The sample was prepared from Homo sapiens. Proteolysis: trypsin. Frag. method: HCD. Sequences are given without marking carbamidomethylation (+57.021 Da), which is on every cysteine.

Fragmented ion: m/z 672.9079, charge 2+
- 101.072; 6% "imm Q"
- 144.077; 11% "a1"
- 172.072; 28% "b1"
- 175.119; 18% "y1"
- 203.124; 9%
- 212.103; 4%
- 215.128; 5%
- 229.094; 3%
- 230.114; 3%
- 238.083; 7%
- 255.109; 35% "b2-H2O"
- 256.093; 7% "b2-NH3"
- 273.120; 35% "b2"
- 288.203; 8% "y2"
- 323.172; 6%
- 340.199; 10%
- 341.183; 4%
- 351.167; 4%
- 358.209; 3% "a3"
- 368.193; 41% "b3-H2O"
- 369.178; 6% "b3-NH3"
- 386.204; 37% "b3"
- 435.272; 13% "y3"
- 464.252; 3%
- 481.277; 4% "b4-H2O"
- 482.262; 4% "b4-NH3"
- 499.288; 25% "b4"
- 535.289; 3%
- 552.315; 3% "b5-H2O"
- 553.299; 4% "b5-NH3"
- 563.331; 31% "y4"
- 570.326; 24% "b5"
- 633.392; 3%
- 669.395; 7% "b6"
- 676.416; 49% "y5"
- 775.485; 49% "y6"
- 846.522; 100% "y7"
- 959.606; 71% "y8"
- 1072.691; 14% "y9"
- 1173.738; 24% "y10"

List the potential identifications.
[Carbamyl]-QTLLAVLQFLR 0.99